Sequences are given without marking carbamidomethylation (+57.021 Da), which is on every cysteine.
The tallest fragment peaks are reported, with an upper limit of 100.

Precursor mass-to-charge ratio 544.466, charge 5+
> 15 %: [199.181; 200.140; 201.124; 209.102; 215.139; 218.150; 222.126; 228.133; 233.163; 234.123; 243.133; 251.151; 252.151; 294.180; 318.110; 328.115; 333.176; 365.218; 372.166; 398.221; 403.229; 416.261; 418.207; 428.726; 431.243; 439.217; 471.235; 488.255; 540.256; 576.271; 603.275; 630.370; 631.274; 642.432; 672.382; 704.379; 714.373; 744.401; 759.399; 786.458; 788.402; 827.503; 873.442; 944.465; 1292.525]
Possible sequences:
1. AHYVCLNIECGKDTLAELEHAFK - fairly confident, 90%
Modifications: only the fixed ones
Elemental formula: C119H184N32O37S2
Calculated mass: 2717.2942 Da
Share of listed intensity explained: 24%
Bonds covered: 7 of 22
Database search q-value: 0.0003
Taxon: Cupriavidus metallidurans
Measured neutral mass: 2717.294 Da
Peak annotations:
209.102	b2
294.180	y2
365.218	y3
372.166	b3
471.235	b4
744.401	y6
873.442	y7

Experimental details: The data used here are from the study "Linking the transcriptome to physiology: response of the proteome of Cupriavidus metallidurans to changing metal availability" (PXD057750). Species sampled: Cupriavidus metallidurans CH34. Conditions of this sample: medium: Tris-buffered mineral salt medium with sodium gluconate. Digestion protease: trypsin. MS/MS on Orbitrap Exploris 480, fragmentation by HCD.